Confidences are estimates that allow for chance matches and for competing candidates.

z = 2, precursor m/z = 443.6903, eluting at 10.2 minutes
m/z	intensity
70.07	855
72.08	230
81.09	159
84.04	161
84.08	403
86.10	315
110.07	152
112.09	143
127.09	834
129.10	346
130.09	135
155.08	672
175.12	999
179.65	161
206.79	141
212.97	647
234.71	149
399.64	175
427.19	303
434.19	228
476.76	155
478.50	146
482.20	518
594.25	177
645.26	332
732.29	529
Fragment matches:
- 175.12: y1+ +R
- 482.20: y4+ +GM(diox)S
- 645.26: y5+ +Y
- 732.29: y6+ +S
- 155.08: b2+ +GP
- 127.09: a2+
- 70.07: P immonium
Sequence: GPSYGM(diox)SR - high, 85%
Modified residues: dioxidation on M6; Chemical formula: C35H55N11O14S; Calculated mass: 885.3651 Da; Mass error: +1.1 ppm; Organism: Bos taurus; Order taken from the database: G1-P2, G5-S7

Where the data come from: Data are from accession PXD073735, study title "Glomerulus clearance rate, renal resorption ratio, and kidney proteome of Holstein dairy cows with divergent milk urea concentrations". Origin (species): Bos taurus. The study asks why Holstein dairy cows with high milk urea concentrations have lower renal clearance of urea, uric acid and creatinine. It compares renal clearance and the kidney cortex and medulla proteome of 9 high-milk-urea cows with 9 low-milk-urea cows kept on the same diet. Sample conditions: strain: German Holstein; material: kidney cortex and medulla; medium: total mixed ration, 15% crude protein. The proteins were cleaved with trypsin. Instrument = Q Exactive HF.